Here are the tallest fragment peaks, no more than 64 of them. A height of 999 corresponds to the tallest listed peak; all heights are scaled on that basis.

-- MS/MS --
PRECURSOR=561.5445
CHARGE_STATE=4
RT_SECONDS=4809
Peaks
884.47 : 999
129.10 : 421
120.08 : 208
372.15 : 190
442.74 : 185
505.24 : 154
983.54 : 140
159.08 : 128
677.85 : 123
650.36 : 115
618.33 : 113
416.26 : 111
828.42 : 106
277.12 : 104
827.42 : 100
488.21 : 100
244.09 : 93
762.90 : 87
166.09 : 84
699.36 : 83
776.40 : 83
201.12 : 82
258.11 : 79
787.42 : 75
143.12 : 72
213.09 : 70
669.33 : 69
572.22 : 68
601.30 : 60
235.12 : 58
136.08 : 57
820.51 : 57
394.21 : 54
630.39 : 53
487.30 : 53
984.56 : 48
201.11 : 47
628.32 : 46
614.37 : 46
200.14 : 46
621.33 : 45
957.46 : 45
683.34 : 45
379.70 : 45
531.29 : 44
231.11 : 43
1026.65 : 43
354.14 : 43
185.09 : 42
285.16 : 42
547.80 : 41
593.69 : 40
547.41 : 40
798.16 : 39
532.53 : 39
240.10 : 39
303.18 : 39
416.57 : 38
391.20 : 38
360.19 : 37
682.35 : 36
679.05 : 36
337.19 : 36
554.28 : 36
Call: DKFNLTGLNEQVPHYRQAL - 99%
Formula: C100H155N29O30
Calculated monoisotopic mass: 2242.1495 Da
Error: -0.3 ppm
Bonds covered: 11 of 18
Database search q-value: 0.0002
Species: Trichoplusia ni
Measured neutral mass: 2242.149 Da
Order not shown by the fragments: D1-F3, N9-Q11, R16-L19
Explained peaks: 884.47 (y7+) | 120.08 (imm(F)) | 372.15 (int(NEQ)) | 442.74 (y7++) | 505.24 (b4+) | 983.54 (y8+) | 159.08 (int(TG)) | 677.85 (y11++) | 650.36 (y5+) | 618.33 (b5+) | 488.21 (b4-NH3+) | 244.09 (int(NE)) | 762.90 (y13++) | 776.40 (b7+) | 258.11 (int(EQ)) | 787.42 (y6+) | 669.33 (y11-NH3++) | 601.30 (b5-NH3+) | 235.12 (int(PH)) | 136.08 (imm(Y)) | 394.21 (y6++) | 487.30 (y4+) | 379.70 (b7-H2O++) | 354.14 (int(NEQ-H2O)) | 285.16 (int(GLN)) | 547.80 (y9-NH3++) | 240.10 (int(EQ-H2O)) | 391.20 (b3+) | 360.19 (b6++) | 554.28 (int(PHYR))

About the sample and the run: The sample was obtained from Trichoplusia ni. Human UBR4/KCMF1/CALM1 E4 ubiquitin ligase complexes (wild type and deletions of the KCMF1 ZZ-DZB domain, the UBR4 BS2 domain or the UBR4 UBL domain) were purified from insect cells. LC-MS identified insect proteins that copurify with the complexes, looking for proteins lost on domain deletion. Digests with three proteases were used to map the native N-termini of the copurified proteins. Each run is a combined search result covering several complex variants. Recorded for this sample: strain: High Five cells; material: purified recombinant human UBR4/KCMF1/CALM1 complex with copurified insect proteins; extract: HisTrap affinity and size-exclusion purification. Enzyme used for proteolysis: Asp-N. Fragmentation: HCD; instrument: Orbitrap Exploris 480.